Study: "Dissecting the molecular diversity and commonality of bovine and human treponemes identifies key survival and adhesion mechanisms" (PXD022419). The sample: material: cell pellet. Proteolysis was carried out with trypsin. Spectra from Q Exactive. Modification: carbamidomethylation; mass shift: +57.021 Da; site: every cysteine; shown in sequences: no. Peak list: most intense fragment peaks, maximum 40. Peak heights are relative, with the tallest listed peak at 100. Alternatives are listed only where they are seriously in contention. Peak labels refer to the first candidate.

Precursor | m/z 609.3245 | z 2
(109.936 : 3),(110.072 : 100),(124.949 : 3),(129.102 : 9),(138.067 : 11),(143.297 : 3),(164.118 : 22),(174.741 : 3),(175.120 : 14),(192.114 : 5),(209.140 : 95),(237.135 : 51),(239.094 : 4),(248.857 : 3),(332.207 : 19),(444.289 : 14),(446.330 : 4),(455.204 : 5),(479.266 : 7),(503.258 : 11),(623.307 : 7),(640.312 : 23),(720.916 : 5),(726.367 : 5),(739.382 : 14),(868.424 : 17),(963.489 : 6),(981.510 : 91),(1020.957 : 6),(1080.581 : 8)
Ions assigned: imm(H) = 110.072, y1 = 175.120, a2 = 209.140, b2 = 237.135, b3-H2O = 332.207, b4 = 479.266, y5 = 503.258, y6 = 640.312, y7 = 739.382, y8 = 868.424, y9-H2O = 963.489, y9 = 981.510, y10 = 1080.581
Putative peptide: HVIEVHGSPSR
P(correct): 99%
Also possible: none found
PTMs: none; Chemical formula: C52H84N18O16; Calculated monoisotopic mass: 1216.6313 Da; Share of listed intensity explained: 80%; Bonds covered: 7 of 10; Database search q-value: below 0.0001